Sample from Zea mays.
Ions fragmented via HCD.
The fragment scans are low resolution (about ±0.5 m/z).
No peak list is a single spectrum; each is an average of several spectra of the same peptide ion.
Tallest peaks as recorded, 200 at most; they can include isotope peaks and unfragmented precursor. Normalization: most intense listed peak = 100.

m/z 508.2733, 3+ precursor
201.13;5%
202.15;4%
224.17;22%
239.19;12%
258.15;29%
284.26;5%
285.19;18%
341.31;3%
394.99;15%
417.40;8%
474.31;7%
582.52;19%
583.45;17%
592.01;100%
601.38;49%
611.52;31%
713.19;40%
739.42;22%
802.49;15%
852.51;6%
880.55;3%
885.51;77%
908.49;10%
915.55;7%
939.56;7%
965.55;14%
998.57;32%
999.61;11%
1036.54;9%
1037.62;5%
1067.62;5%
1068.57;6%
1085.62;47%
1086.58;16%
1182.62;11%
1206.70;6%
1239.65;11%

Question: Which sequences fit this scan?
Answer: AVLGPSLFHYYQK (confidence 99%)

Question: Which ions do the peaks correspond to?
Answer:
y9++: 592.01
y6: 885.51
y4: 601.38
y8 or b10: 1085.62
y7: 998.57
y10-H2O++: 611.52
y2-NH3: 258.15
y9+++: 394.99
y7 isotope: 999.61
y10: 1239.65
y9: 1182.62
y8-NH3: 1068.57
b3: 284.26
b4: 341.31

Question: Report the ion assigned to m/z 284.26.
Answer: Peak m/z 284.26 -> b3: the first 3 residues (AVL), charge 1+.

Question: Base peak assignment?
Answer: The ion y9++ gives the peak at m/z 592.01; it corresponds to the last 9 residues (PSLFHYYQK), charge 2+.

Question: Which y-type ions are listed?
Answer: y4, y6, y7, y9 and y10.

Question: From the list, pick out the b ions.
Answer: b3 and b4.